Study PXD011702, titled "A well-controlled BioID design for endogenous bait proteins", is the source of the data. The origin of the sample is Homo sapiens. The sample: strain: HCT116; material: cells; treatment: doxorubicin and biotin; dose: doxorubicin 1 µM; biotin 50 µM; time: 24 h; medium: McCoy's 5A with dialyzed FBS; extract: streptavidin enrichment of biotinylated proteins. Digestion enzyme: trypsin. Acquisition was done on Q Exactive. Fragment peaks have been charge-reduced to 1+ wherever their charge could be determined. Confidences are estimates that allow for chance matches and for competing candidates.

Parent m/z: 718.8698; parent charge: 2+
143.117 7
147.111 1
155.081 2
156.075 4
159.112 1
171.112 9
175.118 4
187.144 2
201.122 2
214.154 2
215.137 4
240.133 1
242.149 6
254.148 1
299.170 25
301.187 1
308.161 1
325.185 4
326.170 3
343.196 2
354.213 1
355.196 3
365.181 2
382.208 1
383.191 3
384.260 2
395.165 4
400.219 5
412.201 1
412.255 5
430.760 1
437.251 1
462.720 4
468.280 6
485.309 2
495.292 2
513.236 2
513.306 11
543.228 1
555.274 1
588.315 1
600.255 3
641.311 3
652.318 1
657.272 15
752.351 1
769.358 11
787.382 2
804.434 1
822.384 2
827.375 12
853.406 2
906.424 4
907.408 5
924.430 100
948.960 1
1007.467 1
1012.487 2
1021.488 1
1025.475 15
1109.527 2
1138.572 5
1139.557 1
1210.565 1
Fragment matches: {"y1": 156.075, "y3": 412.201, "y4": 543.228, "y5": 600.255, "y6": 657.272, "y8": 827.375, "y9": 924.430, "y9 2+": 462.720, "y10": 1025.475, "y10 2+": 513.236, "y11": 1138.572, "b2": 171.112, "b3": 299.170, "b4": 412.255, "b5": 513.306, "y3-NH3": 395.165, "y9-NH3": 907.408, "y10-H2O": 1007.467, "b5-H2O": 495.292, "a2": 143.117, "a4": 384.260, "a5": 485.309, "PG internal": 155.081, "LT-CO internal": 187.144, "LQ-CO internal": 214.154, "LT internal": 215.137, "LQ internal": 242.149, "PGIG internal": 325.185, "QLT internal": 343.196, "PGIGG internal": 382.208}
Sequence: GLQLTPGIGGMQQH (0.99)
Mods: none; Mass error: +0.6 ppm; Intensity explained: 77%; Cleavages seen: 10 of 13; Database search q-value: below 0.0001; Protein match: Nucleoprotein TPR (TPR, P12270); Position in protein: 2112-2125; Organism: Homo sapiens; Observed mass: 1435.725 Da; Residues whose order the peaks leave open: G1-L2, G7-I8